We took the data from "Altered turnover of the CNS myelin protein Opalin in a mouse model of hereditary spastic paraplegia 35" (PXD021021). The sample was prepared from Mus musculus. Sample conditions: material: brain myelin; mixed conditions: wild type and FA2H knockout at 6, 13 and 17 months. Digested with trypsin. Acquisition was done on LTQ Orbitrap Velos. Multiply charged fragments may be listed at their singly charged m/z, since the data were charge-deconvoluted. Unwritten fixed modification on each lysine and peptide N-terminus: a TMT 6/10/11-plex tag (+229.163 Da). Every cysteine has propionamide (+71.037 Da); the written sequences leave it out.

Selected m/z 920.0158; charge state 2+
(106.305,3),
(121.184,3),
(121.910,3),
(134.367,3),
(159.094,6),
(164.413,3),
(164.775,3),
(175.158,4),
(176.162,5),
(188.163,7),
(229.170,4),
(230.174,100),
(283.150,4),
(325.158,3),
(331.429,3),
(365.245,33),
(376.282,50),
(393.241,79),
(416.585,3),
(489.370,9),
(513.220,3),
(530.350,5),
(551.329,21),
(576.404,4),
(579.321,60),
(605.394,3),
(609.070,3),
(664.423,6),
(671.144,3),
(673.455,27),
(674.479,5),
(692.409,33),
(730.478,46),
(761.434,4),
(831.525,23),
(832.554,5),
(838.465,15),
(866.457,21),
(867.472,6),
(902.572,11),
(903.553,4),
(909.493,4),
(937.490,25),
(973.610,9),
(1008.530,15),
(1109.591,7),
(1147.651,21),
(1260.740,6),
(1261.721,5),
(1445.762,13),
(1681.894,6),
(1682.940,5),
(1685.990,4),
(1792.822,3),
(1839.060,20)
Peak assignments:
376.282  y1 +K
489.370  y2 +I
576.404  y3 +S
673.455  y4 +P
730.478  y5 +G
831.525  y6 +T
902.572  y7 +A
973.610  y8 +A
1147.651  y9 +C
1260.740  y10 +L
393.241  b1 +Y
579.321  b2 +W
692.409  b3 +L
866.457  b4 +C
937.490  b5 +A
1008.530  b6 +A
1109.591  b7 +T
1445.762  b11-H2O
365.245  a1
551.329  a2
838.465  a4
1839.060  prec
159.094  imm W
230.174  cleaved tag
Sequence: YWLCAATGPSIK [high]
Molecular formula: C80[13C]8H137N17[15N]2O21S; Monoisotopic mass: 1838.0166 Da; Precursor error: +0.2 ppm; Share of listed intensity explained: 84%; Cleavages seen: 11 of 11; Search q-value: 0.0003; Protein's organism: Mus musculus; Residues the ladder does not order: none